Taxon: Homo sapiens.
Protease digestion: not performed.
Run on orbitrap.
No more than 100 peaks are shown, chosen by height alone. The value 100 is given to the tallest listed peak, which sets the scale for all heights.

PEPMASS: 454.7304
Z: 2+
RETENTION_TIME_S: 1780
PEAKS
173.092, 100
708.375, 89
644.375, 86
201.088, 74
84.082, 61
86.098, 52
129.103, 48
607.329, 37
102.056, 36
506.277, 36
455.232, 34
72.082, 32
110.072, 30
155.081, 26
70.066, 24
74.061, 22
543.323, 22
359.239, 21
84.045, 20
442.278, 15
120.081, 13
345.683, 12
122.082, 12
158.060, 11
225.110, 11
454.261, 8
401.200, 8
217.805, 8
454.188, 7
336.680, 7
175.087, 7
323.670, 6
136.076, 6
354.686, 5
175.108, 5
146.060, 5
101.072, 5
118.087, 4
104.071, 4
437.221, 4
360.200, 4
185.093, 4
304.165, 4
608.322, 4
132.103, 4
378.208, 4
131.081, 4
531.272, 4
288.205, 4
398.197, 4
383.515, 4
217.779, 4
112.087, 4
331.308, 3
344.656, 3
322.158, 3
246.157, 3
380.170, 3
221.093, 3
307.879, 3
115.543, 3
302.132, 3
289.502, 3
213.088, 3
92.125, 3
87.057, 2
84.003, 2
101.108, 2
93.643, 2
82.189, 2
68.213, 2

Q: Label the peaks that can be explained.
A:
74.06,imm(T)
84.05,imm(E-H2O)
86.10,imm(L/I)
102.06,imm(E)
112.09,imm(R-NH3)
132.10,y1
173.09,a2
201.09,b2
288.21,y2
302.13,b3
304.17,y5 2+
345.68,y6-H2O 2+
354.69,y6 2+
359.24,y3
380.17,b7-H2O 2+
442.28,y4-CH4SO
506.28,y4
543.32,y5-CH4SO
607.33,y5
644.38,y6-CH4SO
708.38,y6

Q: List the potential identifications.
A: {"AETTM[Oxidation]ARI": "99%"}